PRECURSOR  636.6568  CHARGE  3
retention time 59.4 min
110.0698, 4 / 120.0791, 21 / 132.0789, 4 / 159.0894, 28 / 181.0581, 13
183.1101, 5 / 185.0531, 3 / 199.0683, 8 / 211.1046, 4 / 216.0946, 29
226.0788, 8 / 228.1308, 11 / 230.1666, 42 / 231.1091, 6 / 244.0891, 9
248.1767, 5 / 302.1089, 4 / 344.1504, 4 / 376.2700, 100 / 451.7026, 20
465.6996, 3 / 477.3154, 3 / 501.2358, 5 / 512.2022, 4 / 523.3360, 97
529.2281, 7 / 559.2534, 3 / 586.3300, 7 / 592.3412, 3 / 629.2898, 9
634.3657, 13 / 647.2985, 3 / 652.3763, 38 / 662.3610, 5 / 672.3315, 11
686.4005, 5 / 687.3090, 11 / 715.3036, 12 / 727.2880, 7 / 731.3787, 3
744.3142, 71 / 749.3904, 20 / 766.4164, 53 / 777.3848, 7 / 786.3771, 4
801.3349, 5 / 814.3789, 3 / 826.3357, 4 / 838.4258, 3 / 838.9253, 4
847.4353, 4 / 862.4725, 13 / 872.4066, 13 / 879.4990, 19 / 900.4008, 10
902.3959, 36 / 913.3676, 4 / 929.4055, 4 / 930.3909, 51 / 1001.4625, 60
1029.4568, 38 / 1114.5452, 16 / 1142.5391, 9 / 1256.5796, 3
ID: SQQERDWVLNEFK(+229.16) 0.99
Modifications: a TMT 6/10/11-plex tag on K13; Elemental formula: C82[13C]4H131N22[15N]O26; Theoretical neutral mass: 1906.9740 Da; Error: -13.3 ppm; Cleavages seen: 10 of 12; Source protein: Probable ATP-dependent RNA helicase DDX5 (Ddx5, Q61656); Observed mass: 1906.949 Da
What each peak is:
y1	376.2700
y2	523.3360
b6	744.3142
a8	1001.4625
y4	766.4164
b7	930.3909
tag ion	230.1666
y3	652.3763
b8	1029.4568
a7	902.3959
b2	216.0946
immonium W	159.0894
immonium F	120.0791
y4-NH3	749.3904
y5	879.4990
a9	1114.5452
y3-H2O	634.3657
y5-NH3	862.4725
int(LN)	228.1308
int(NE)	244.0891
b5	629.2898
b9	1142.5391
b2-NH3	199.0683
int(NE-H2O)	226.0788
b6-NH3	727.2880
int(QERD)	529.2281
b7-NH3	913.3676
b3	344.1504
y11-NH3²⁺+i	838.9253
int(DW)	302.1089
b10	1256.5796
y11-NH3²⁺	838.4258
b7²⁺	465.6996

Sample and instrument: The material is from Mus musculus. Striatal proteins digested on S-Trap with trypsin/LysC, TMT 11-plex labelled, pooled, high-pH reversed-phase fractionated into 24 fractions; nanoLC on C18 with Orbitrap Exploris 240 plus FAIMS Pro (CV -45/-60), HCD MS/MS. The sample: run type: fraction series; material: striatum; mixed conditions: vehicle + L-dopa and sitagliptin + L-dopa; fraction: fraction 09. The proteins underwent trypsin digestion. For these measurements the instrument was Orbitrap Exploris 240 and fragmentation was done by HCD.